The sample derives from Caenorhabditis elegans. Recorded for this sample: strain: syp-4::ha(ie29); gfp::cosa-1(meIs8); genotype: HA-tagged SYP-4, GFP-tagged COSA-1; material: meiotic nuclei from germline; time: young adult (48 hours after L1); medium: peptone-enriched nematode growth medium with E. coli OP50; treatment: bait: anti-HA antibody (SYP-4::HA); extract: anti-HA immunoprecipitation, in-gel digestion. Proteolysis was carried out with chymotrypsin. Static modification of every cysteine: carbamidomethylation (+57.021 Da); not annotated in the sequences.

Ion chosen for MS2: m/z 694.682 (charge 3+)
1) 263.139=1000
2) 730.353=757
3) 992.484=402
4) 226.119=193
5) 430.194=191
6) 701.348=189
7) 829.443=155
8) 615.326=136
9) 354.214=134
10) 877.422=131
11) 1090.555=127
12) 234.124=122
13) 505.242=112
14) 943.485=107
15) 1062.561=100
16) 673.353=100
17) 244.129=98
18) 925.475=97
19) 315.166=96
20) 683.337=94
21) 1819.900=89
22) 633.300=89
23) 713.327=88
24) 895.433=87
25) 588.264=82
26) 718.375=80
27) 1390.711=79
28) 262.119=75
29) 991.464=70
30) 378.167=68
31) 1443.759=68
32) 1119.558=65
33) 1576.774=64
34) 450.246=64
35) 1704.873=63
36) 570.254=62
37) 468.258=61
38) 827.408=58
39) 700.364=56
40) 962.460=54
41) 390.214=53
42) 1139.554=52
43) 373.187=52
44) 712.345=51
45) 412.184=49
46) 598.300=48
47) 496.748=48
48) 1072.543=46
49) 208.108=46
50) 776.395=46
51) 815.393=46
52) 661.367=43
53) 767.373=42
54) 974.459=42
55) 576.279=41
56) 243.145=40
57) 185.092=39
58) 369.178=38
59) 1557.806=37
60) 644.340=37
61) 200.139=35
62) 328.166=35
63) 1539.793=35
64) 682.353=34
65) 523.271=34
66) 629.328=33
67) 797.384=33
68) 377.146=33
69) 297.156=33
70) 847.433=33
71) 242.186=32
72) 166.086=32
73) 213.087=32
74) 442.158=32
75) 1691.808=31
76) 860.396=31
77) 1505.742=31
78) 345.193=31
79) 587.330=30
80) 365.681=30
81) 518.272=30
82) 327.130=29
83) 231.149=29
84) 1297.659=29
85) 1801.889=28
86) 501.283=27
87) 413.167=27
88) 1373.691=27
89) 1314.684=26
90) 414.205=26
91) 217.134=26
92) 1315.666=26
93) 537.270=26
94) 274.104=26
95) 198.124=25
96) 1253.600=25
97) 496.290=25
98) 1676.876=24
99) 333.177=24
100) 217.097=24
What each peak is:
y1	166.086
y2	263.139
y3	378.167
y6	767.373
y8	895.433
y9	992.484
y9^2	496.748
y10	1139.554
y11	1253.600
b2	244.129
b3	315.166
b4	430.194
b6	588.264
b7	701.348
b8	829.443
b9	943.485
b10	1090.555
b13	1315.666
b14	1443.759
b15	1557.806
b16	1704.873
b17	1819.900
y8-H2O	877.422
b2-H2O	226.119
b3-H2O	297.156
b4-H2O	412.184
b4-NH3	413.167
b6-H2O	570.254
b7-H2O	683.337
b9-H2O	925.475
b10-H2O	1072.543
b10-NH3^2	537.270
b13-H2O	1297.659
b15-H2O	1539.793
b17-H2O	1801.889
a7	673.353
a10	1062.561
a16	1676.876
internal DP-CO	185.092
internal AK	200.139
internal DP	213.087
internal NF-CO	234.124
internal IK	242.186
internal KN	243.145
internal NF	262.119
internal N(+0.98)GT	274.104
internal PGAK	354.214
internal FPGA	373.187
internal NFD	377.146
internal KNF	390.214
internal PGAKN	468.258
internal KNFD	505.242
internal PGAKNF	615.326
Match: KDAN(+0.98)GTIKNFPGAKNFDPF [98%]
Modified residues: deamidation on N4
Molecular formula: C95H140N24O29
Calculated monoisotopic mass: 2081.0218 Da
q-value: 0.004
Observed mass: 2081.024 Da
Order taken from the database: K1-D2, G5-T6, G12-A13